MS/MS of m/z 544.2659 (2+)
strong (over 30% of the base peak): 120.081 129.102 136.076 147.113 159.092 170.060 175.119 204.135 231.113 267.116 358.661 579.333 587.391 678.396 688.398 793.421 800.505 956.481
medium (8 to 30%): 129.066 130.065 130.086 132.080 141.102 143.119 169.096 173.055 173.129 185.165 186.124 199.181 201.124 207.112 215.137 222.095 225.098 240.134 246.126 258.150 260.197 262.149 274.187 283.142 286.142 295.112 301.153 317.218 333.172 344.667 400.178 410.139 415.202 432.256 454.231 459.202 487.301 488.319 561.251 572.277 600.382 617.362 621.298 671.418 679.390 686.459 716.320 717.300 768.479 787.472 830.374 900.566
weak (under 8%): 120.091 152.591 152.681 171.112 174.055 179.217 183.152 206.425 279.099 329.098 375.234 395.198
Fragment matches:
175.12  y1 +R
375.23  y3 +SI
432.26  y4 +G
579.33  y5 +F
678.40  y6 +V
793.42  y7 +D
956.48  y8 +Y
295.11  b2 +MY
410.14  b3 +D
267.12  a2
120.08  F immonium
136.08  Y immonium
Ranking:
- MYDVFGSIR (firm, 99%)
Modifications: none
Chemical formula: C49H74N12O14S
Precursor error: +0.4 ppm
Explained intensity: 30%
Bond coverage: 7 of 8
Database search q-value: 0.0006
Observed mass: 1086.517 Da

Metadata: The sample was digested using trypsin. The instrument was Q Exactive HF.